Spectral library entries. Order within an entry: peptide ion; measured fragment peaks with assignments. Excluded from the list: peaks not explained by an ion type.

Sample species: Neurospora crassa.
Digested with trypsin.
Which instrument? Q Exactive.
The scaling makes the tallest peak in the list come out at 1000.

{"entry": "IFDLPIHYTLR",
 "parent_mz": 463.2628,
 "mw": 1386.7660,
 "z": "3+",
 "MZ": [110.072,120.081,136.076,158.092,175.120,183.150,201.123,211.145,229.118,233.165,235.108,251.150,261.159,263.103,273.134,288.202,301.129,326.171,345.190,348.201,376.186,389.251,401.726,450.260,535.286,552.317,672.345,689.374,802.460,899.509],
 "h": [404,1000,44,30,212,326,359,110,44,308,103,47,49,248,35,29,40,35,388,104,131,51,35,196,33,410,29,553,182,538],
 "ann": ["immonium H","immonium F","immonium Y","y1-17","y1","internal-LP-28","internal-DL-28","internal-LP","internal-DL","a2","internal-FD-28","internal-IH","b2","internal-FD","internal-HY-28","y2","internal-HY","internal-DLP","y5^2","internal-PIH","b3","y3","y6^2","y7^2","y4-17","y4","y5-17","y5","y6","y7"]}
Confidence: confident